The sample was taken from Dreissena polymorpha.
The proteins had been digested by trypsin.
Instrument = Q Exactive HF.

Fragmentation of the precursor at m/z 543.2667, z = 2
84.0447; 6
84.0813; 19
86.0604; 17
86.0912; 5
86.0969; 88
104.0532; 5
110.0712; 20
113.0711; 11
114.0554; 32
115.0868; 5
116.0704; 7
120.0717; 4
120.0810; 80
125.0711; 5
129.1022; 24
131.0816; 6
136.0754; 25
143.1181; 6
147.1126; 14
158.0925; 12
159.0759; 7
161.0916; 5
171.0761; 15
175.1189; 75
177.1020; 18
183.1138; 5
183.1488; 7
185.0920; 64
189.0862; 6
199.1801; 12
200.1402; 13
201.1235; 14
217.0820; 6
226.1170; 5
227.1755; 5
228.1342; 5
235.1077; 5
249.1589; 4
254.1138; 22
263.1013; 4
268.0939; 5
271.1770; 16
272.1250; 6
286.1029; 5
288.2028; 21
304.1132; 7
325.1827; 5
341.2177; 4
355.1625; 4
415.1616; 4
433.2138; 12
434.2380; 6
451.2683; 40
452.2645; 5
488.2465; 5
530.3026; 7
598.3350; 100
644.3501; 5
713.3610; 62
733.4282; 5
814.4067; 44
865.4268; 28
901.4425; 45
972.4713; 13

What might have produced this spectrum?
{"(+42.01)-AASTDFYLR": "almost certain, 99%"}

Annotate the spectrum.
86.0604	a1
86.0969	immonium L/I
114.0554	b1
120.0810	immonium F
131.0816	int AS-28
136.0754	immonium Y
158.0925	y1-17
159.0759	int AS
161.0916	int ST-28
171.0761	int ST-18
175.1189	y1
185.0920	b2
189.0862	int ST
217.0820	int TD
235.1077	int DF-28
254.1138	b3-18
263.1013	int DF
271.1770	y2-17
272.1250	b3
286.1029	int STD-18
288.2028	y2
304.1132	int STD
355.1625	b4-18
434.2380	y3-17
451.2683	y3
598.3350	y4
713.3610	y5
814.4067	y6
901.4425	y7
972.4713	y8